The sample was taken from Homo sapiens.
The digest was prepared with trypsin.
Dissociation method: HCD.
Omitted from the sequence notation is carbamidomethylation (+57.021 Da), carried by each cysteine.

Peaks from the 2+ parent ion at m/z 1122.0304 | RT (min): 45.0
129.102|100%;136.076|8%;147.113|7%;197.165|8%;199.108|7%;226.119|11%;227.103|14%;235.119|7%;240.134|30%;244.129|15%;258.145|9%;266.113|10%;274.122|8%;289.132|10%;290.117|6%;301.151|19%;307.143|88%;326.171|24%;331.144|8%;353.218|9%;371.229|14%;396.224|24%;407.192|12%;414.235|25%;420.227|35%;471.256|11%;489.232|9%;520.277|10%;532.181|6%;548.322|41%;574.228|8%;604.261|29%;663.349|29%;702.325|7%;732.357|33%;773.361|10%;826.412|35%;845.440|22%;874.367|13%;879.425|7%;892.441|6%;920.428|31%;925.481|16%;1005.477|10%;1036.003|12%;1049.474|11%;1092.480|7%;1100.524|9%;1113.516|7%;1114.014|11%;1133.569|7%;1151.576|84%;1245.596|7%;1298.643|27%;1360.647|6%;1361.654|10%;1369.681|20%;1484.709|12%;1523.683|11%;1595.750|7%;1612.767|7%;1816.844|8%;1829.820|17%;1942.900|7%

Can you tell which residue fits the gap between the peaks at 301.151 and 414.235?
Measured gap 113.084 versus residue mass 113.084: a match to leucine or isoleucine (L/I).

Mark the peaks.
y1 +K = 147.113, y2 +C = 307.143, y3 +I = 420.227, y4 +K = 548.322, y5 +D = 663.349, y6 +Y = 826.412, y7 +V = 925.481, y9 +PE = 1151.576, y10 +F = 1298.643, y11 +A = 1369.681, y12 +D = 1484.709, y13 +Q = 1612.767, y15 +GC = 1829.820, y16 +L = 1942.900, y17^2 +K = 1036.003, b2 +(carb)-EK = 301.151, b3 +L = 414.235, b4 +G = 471.256, b7 +CQD = 874.367, b9 +AF = 1092.480, y1-H2O = 129.102, y2-H2O = 289.132, y2-NH3 = 290.117, y9-H2O = 1133.569, y13-NH3 = 1595.750, b3-H2O = 396.224, precursor-NH3^2 = 1113.516, internal-PE-CO = 199.108, internal-PE = 227.103, internal-DK = 244.129, internal-IC = 274.122, internal-PEV = 326.171, internal-LGC = 331.144, internal-YDK = 407.192, internal-PEVY = 489.232, internal-YDKI = 520.277, internal-PEVYD = 604.261, internal-PEVYDK = 732.357, imm Y = 136.076, precursor-NH3^2 iso1 = 1114.014

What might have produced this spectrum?
(carb)-EKLGCQDAFPEVYDKICK
Probability: 99%

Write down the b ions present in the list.
b2, b3, b4, b7 and b9.

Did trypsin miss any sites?
Yes; the enzyme missed 2, after K2 and K15.